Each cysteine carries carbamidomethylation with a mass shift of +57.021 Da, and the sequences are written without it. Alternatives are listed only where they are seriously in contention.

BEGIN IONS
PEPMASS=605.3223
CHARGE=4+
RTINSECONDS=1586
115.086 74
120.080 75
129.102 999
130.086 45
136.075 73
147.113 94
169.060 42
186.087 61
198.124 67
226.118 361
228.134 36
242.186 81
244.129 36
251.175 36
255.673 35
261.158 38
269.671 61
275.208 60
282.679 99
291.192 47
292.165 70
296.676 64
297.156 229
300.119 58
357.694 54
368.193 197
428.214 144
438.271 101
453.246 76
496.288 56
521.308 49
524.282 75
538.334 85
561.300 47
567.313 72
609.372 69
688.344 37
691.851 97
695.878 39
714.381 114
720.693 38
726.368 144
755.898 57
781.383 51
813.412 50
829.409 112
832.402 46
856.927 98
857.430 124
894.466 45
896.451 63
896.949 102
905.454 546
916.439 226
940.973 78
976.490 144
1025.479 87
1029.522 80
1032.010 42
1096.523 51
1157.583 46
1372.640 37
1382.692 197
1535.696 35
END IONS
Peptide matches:
* IKPQAAPSDKPQQLSDFEYKK (confidence 99%)
Mods: none
Formula: C109H172N28O34
Calculated mass: 2417.2591 Da
Mass error: +0.4 ppm
Explained intensity: 83%
Cleavages seen: 17 of 20
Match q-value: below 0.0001
Marked peaks:
147.11,y1
275.21,y2
438.27,y3
567.31,y4
714.38,y5
357.69,y5(2+)
829.41,y6
916.44,y7
1029.52,y8
1157.58,y9
1382.69,y11
691.85,y11(2+)
755.90,y12(2+)
813.41,y13(2+)
856.93,y14(2+)
905.45,y15(2+)
940.97,y16(2+)
976.49,y17(2+)
726.37,y19(3+)
242.19,b2
538.33,b5
269.67,b5(2+)
609.37,b6
129.10,y1-H2O
130.09,y1-NH3
896.45,y15-H2O(2+)
896.95,y15-NH3(2+)
1032.01,y18-NH3(2+)
521.31,b5-NH3
261.16,b5-NH3(2+)
296.68,b6-NH3(2+)
198.12,int(PQ-CO)
226.12,int(PQ)
244.13,int(DK)
292.17,int(YK)
297.16,int(PQA)
300.12,int(PSD)
368.19,int(PQAA)
428.21,int(PSDK)
120.08,Imm-F
136.08,Imm-Y
857.43,y14(2+) 13C

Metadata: The sample was obtained from Prevotella intermedia ATCC 25611 = DSM 20706. The sample: strain: ATCC 25611; medium: brain-heart infusion and tryptic soy broth with hemin, vitamin K and cysteine; time: 24 h growth. The protease used was trypsin. Which instrument? Orbitrap Fusion Lumos.